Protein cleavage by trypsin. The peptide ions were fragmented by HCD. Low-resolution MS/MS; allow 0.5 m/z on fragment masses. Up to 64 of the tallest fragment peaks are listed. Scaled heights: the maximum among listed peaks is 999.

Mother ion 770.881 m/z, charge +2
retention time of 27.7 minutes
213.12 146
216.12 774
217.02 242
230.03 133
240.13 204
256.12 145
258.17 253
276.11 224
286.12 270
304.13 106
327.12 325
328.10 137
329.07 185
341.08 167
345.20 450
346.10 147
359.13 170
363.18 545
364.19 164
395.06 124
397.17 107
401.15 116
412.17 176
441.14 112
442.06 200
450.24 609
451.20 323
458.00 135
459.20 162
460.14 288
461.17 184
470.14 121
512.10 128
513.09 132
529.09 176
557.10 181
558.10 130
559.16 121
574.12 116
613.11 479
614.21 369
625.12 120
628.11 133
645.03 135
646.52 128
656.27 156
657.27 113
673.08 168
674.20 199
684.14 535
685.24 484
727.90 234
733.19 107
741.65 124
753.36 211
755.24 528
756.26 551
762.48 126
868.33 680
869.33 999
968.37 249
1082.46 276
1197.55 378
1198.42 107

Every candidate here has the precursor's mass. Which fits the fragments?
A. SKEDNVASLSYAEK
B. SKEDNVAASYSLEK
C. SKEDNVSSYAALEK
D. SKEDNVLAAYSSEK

Which one? D, SKEDNVLAAYSSEK. Count of matched b and y ions: 7 for A, 7 for B, 7 for C and 12 for D.

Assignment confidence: 99%
Marked peaks: y2+ (276.11) | y3+ (363.18) | y4+ (450.24) | y5+ (613.11) | y6+ (684.14) | y7+ (755.24) | y8+ (868.33) | b2+ (216.12) | b3+ (345.20) | b4+ (460.14) | b5+ (574.12) | b6+ (673.08) | y2-H2O+ (258.17) | b3-H2O+ (327.12) | b4-H2O+ (442.06) | b5-NH3+ (557.10) | b6-NH3+ (656.27) | y3+ iso1 (364.19)